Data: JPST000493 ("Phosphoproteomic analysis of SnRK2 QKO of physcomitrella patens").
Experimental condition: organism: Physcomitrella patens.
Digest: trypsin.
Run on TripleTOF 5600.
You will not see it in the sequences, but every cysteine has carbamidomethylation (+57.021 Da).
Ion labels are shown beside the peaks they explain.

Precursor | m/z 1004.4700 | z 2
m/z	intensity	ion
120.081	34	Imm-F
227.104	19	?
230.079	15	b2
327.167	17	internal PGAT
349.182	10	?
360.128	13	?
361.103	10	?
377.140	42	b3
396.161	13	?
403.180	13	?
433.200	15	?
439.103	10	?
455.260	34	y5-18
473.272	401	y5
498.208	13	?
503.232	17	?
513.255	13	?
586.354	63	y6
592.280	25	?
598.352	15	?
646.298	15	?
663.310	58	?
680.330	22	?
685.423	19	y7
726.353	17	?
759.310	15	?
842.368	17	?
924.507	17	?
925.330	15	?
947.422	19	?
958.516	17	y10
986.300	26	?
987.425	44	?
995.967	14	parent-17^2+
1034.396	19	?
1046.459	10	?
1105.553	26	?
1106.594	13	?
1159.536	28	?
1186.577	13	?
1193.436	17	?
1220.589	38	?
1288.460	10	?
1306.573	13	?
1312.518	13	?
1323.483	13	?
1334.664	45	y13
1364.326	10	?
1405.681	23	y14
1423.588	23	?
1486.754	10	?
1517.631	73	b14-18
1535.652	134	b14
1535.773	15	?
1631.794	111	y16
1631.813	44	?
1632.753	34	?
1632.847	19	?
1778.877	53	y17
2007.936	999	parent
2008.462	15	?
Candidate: NDFPEANDFGSEVIPGATK
Match confidence: 0.90
Mods: none
Molecular formula: C88H130N22O32
Error: +1.6 ppm
Bond coverage: 8 of 18
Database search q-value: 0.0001
Measured neutral mass: 2006.925 Da
Stretches of unproven order: N1-D2, P4-E5, N7-F9, G10-E12, P15-K19